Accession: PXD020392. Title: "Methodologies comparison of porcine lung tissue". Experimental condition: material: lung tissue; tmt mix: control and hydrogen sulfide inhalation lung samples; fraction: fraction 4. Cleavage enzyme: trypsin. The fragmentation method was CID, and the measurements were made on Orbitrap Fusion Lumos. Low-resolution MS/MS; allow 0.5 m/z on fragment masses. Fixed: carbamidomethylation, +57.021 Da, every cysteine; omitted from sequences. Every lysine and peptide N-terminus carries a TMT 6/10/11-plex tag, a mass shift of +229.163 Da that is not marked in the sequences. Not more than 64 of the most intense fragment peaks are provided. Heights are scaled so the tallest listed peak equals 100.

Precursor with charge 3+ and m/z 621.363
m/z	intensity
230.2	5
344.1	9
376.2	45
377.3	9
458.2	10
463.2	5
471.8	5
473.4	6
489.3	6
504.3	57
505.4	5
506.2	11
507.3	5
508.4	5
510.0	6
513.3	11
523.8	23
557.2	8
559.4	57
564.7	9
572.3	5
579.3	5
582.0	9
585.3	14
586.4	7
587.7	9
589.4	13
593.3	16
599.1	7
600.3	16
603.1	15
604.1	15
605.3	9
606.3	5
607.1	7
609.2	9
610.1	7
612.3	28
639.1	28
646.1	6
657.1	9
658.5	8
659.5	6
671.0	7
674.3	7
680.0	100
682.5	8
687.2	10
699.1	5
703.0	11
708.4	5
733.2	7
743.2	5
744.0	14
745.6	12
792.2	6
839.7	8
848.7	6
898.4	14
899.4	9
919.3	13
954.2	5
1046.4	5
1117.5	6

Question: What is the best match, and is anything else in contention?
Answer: GLISPSDFAQLQK
Posterior probability: 0.99

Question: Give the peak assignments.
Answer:
- 680.0: b11^2+
- 559.4: b9^2+
- 504.3: y2
- 376.2: y1
- 523.8: b8^2+
- 600.3: b4
- 744.0: b12^2+
- 513.3: b3
- 377.3: y1 13C
- 1117.5: b9
- 505.4: y2 13C
- 1046.4: b8

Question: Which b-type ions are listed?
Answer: b3, b4, b8, b9, b11 and b12.

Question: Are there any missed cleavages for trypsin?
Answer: None.

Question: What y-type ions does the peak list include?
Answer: y1 and y2.